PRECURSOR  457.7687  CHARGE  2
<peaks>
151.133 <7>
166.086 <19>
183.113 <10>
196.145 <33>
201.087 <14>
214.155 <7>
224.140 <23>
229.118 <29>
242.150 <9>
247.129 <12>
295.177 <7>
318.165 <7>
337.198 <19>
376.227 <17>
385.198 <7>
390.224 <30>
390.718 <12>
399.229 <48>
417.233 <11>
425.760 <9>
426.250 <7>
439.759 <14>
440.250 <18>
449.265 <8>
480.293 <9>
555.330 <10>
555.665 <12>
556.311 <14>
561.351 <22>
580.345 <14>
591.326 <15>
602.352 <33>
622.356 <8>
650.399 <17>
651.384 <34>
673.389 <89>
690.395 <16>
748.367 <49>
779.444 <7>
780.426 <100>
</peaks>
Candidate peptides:
* QLAGKVAEV, probability 0.99
Molecular formula: C40H71N11O13; Calculated mass: 913.5233 Da; Error: -0.5 ppm; Backbone bonds with an ion: 6 of 8; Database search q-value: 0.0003; Organism: Homo sapiens; Measured neutral mass: 913.523 Da
Explained peaks:
<peaks>
151.133 <7> = ?
166.086 <19> = ?
183.113 <10> = ?
196.145 <33> = ?
201.087 <14> = internal AE
214.155 <7> = a2
224.140 <23> = b2-H2O
229.118 <29> = y2-H2O
242.150 <9> = b2
247.129 <12> = y2
295.177 <7> = b3-H2O
318.165 <7> = y3
337.198 <19> = y7^2+
376.227 <17> = ?
385.198 <7> = ?
390.224 <30> = b8-H2O^2+
390.718 <12> = b8-NH3^2+
399.229 <48> = b8^2+
417.233 <11> = y4
425.760 <9> = ?
426.250 <7> = ?
439.759 <14> = ?
440.250 <18> = ?
449.265 <8> = ?
480.293 <9> = b5-H2O
555.330 <10> = ?
555.665 <12> = ?
556.311 <14> = ?
561.351 <22> = ?
580.345 <14> = b6-NH3
591.326 <15> = ?
602.352 <33> = y6
622.356 <8> = ?
650.399 <17> = b7-H2O
651.384 <34> = b7-NH3
673.389 <89> = y7
690.395 <16> = ?
748.367 <49> = ?
779.444 <7> = b8-H2O
780.426 <100> = b8-NH3
</peaks>

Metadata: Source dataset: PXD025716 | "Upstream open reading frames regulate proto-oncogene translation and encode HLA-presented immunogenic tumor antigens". organism=Homo sapiens. Experimental condition: material: CD34-enriched hematopoietic progenitor cells from mobilized blood; clinical group: benign (no hematological malignancy); extract: HLA class I peptides (W6/32 immunoaffinity); method: nano-LC-MS/MS, Orbitrap Fusion Lumos, CID, positive. No digest: the peptides were measured without adding a protease. The method of fragmentation was CID.